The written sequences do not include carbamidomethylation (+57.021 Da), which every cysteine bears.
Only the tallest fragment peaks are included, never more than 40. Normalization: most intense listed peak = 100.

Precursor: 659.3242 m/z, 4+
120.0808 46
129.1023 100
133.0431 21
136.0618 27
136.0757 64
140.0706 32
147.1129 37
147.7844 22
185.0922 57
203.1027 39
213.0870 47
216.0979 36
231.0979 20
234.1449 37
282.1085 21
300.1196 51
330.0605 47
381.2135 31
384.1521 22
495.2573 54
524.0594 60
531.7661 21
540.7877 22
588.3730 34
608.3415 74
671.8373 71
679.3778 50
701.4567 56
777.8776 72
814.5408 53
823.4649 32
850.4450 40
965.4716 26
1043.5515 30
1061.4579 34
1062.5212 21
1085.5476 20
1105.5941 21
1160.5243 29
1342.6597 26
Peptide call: unidentified
Observed mass: 2633.268 Da

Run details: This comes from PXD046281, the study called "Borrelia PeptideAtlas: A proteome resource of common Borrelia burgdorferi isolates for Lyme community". The sample derives from Borreliella burgdorferi. Recorded for this sample: run type: fraction series; strain: B31-5A4; extract: total proteome, high pH reversed-phase fractionation; fraction: fraction 2.